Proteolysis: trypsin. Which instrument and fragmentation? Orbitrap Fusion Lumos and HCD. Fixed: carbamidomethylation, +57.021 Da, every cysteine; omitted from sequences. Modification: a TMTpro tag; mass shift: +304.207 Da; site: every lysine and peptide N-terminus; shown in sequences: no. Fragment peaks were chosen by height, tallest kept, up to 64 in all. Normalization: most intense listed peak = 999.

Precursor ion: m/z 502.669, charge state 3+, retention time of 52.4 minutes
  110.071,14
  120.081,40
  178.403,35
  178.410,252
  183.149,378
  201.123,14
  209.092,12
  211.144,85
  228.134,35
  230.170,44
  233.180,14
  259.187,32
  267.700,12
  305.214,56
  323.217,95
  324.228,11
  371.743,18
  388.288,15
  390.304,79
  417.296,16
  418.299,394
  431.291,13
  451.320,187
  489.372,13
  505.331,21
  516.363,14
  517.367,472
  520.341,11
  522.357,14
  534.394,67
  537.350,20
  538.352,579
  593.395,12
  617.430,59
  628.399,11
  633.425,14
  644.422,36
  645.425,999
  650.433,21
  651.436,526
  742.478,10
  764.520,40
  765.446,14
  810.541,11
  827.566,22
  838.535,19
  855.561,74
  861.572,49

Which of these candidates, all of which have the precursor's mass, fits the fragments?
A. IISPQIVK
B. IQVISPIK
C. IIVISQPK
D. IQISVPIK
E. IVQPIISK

Choose E, IVQPIISK. Matched b and y ions by option: 2 for A, 5 for B, 2 for C, 2 for D and 11 for E.

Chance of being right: 0.99
What each peak is: 645.425 is b3, 538.352 is y2, 651.436 is y3, 517.367 is b2, 418.299 is b1, 183.149 is int. PI-CO, 451.320 is y1, 211.144 is int. PI, 390.304 is a1, 855.561 is b5, 617.430 is a3, 305.214 is intact tag, 861.572 is y5, 764.520 is y4, 228.134 is int. VQ, 827.566 is a5, 838.535 is b5-NH3, 633.425 is y3-H2O, 201.123 is int. IS, 489.372 is a2, 431.291 is y5++, 628.399 is b3-NH3, 324.228 is int. PII, 520.341 is y2-H2O, 742.478 is b4